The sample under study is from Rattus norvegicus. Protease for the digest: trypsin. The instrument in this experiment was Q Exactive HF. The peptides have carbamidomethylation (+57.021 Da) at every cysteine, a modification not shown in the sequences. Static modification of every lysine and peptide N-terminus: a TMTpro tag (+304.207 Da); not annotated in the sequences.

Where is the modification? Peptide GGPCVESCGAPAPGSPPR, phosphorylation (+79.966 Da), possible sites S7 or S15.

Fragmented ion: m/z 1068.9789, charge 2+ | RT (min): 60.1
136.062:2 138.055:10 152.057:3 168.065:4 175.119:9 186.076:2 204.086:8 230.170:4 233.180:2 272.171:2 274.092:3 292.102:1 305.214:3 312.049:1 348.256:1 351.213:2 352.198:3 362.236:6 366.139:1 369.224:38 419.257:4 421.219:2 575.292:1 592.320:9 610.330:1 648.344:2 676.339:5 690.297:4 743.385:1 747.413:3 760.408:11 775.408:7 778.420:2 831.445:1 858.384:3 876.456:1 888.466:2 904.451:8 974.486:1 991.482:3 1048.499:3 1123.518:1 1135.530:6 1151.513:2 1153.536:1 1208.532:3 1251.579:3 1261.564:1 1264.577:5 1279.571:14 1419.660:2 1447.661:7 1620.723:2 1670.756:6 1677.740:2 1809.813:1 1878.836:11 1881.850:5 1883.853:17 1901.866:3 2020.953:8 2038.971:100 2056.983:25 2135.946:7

GGPCVESCGAPAPGS(+79.97)PPR, modified at S15. y_6 at 690.297, b_10 at 1279.571 and b_12 at 1447.661 can be matched with the modification on S15, but not with it on S7.

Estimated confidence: 99%
Fragment assignments: 175.119 = y_1 | 272.171 = y_2 | 305.214 = intact tag | 351.213 = y_3-H2O | 352.198 = y_3-NH3 | 362.236 = b_1 | 369.224 = y_3 | 419.257 = b_2 | 592.320 = y_6-H3PO4 | 648.344 = a_4 | 676.339 = b_4 | 690.297 = y_6 | 747.413 = a_5 | 760.408 = y_8-H3PO4 | 775.408 = b_5 | 831.445 = y_9-H3PO4 | 858.384 = y_8 | 876.456 = a_6 | 888.466 = y_10-H3PO4 | 904.451 = b_6 | 991.482 = b_7 | 1048.499 = y_11-H3PO4 | 1123.518 = a_8 | 1135.530 = y_12-H3PO4 | 1151.513 = b_8 | 1208.532 = b_9 | 1251.579 = a_10 | 1261.564 = b_10-H2O | 1264.577 = y_13-H3PO4 | 1279.571 = b_10 | 1419.660 = a_12 | 1447.661 = b_12 | 1620.723 = y_16-H3PO4 | 1670.756 = b_15-H3PO4 | 1677.740 = y_17-H3PO4